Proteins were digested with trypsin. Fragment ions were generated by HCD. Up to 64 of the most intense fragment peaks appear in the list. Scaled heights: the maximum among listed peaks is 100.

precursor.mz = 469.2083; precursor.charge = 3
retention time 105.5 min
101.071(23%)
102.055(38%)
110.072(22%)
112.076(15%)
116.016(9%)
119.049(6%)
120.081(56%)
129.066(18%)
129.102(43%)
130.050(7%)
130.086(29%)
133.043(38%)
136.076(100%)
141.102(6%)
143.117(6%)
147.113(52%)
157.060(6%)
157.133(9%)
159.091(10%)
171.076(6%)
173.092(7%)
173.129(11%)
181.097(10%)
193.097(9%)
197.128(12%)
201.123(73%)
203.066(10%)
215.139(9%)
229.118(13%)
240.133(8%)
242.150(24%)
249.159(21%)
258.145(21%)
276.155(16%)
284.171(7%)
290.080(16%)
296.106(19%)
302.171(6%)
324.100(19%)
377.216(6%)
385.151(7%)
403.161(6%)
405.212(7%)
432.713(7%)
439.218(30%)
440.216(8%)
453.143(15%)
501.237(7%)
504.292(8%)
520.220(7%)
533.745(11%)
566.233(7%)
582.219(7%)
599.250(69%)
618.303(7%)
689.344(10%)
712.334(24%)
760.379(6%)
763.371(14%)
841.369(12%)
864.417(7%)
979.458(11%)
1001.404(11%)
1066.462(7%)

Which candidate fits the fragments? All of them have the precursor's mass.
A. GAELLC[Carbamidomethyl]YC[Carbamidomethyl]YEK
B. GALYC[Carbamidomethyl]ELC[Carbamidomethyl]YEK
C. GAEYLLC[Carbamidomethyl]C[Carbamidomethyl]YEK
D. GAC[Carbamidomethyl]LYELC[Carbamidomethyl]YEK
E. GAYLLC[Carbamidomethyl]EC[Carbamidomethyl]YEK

Answer: B
Matched fragment ions of the b and y series: 5 for A, 10 for B, 5 for C, 7 for D and 7 for E.

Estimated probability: 0.99
Assignments: a2 = 101.071; imm(E) = 102.055; b2 = 129.066; y1-H2O = 129.102; y1-NH3 = 130.086; imm(C(cam)) = 133.043; imm(Y) = 136.076; y1 = 147.113; b3 = 242.150; y2-H2O = 258.145; y2 = 276.155; a4 = 377.216; internal C[Carbamidomethyl]EL-H2O = 385.151; internal C[Carbamidomethyl]EL = 403.161; b4 = 405.212; y3 = 439.218; internal YC[Carbamidomethyl]E = 453.143; y4-NH3 = 582.219; y4 = 599.250; y5 = 712.334; y6 = 841.369; y7 = 1001.404